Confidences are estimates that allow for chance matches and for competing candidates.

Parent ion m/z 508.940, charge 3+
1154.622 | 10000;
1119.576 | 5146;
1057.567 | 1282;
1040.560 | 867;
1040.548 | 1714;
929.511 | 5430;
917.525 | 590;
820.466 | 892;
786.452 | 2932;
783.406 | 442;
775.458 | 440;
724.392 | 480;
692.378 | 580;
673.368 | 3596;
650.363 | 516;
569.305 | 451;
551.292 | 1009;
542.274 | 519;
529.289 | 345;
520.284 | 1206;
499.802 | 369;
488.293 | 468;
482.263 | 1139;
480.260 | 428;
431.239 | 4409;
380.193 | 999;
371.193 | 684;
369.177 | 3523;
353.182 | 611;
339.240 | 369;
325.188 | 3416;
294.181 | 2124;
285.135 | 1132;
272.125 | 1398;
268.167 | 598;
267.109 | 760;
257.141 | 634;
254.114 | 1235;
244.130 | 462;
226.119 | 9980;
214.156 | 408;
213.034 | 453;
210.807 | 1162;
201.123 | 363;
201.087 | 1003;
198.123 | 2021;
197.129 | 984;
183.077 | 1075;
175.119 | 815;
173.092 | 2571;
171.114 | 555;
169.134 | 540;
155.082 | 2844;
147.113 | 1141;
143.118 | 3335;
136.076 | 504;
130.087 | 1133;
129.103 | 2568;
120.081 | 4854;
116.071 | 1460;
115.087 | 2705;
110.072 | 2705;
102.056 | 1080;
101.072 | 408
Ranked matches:
- EAAVPQE[Methyl]IIEHFK (0.90)
Modifications: methylation on E7
Chemical formula: C70H109N17O21
Source protein: Citrate synthase 2 (citZ, P39120)
Species: Bacillus subtilis
Precursor neutral mass: 1523.798 Da
Peak assignments: y1+ 147.113 | y2+ 294.181 | y3+ 431.239 | y5+ 673.368 | y6+ 786.452 | y7+ 929.511 | y8+ 1057.567 | y8++ 529.289 | y9+ 1154.622 | b2+ 201.087 | b3+ 272.125 | b4+ 371.193 | y1-H2O+ 129.103 | y1-NH3+ 130.087 | y4-H2O+ 542.274 | y8-NH3+ 1040.548 | y8-H2O++ 520.284 | y9-NH3++ 569.305 | b2-H2O+ 183.077 | b3-H2O+ 254.114 | b4-H2O+ 353.182 | a1+ 102.056 | a2+ 173.092 | a3+ 244.130 | int(AV-CO) 143.118 | int(VP-CO) 169.134 | int(AV) 171.114 | int(VP) 197.129 | int(PQ-CO) 198.123 | int(PQ) 226.119 | int(HF-CO) 257.141 | int(EH) 267.109 | int(AVP) 268.167 | int(HF) 285.135 | int(VPQ) 325.188 | int(PQE[Methyl]) 369.177 | int(IEH) 380.193 | int(PQE[Methyl]I) 482.263 | int(PQE[Methyl]IIE) 724.392 | imm Q 101.072 | imm H 110.072 | imm F 120.081

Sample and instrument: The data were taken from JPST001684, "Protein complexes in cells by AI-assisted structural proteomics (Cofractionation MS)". The sample under study is from Bacillus subtilis subsp. subtilis str. 168. The sample: strain: 168. The enzyme used for digestion was trypsin. The mass spectrometer used for acquisition was Q Exactive.